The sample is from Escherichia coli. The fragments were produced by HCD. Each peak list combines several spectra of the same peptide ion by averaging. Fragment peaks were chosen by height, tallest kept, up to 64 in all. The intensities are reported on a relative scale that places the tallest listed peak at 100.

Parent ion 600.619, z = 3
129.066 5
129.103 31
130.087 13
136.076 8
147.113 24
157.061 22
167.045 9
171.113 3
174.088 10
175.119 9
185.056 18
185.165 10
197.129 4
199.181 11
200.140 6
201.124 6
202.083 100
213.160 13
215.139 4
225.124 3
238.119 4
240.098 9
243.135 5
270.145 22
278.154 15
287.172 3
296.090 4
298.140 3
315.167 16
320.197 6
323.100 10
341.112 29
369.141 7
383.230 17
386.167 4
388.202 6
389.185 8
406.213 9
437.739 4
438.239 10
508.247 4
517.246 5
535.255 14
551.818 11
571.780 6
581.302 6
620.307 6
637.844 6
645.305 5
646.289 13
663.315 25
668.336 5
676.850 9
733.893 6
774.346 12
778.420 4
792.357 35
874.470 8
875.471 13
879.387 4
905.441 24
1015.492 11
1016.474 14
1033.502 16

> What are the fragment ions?
147.113 = y1 +K, 278.154 = y2 +M, 406.213 = y3 +Q, 535.255 = y4 +E, 663.315 = y5 +Q, 792.357 = y6 +E, 905.441 = y7 +L, 1033.502 = y8 +Q, 581.302 = y9 2+ +K, 637.844 = y10 2+ +I, 129.103 = y1-H2O, 130.087 = y1-NH3, 388.202 = y3-H2O, 389.185 = y3-NH3, 517.246 = y4-H2O, 645.305 = y5-H2O, 646.289 = y5-NH3, 774.346 = y6-H2O, 1015.492 = y8-H2O, 1016.474 = y8-NH3, 508.247 = y8-H2O 2+, 386.167 = QEQ internal

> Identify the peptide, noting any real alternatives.
MS(+79.97)NIIKQLEQEQMK (0.99)

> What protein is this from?
Large ribosomal subunit protein bL19 (rplS, P0A7K6), residues 1 to 14.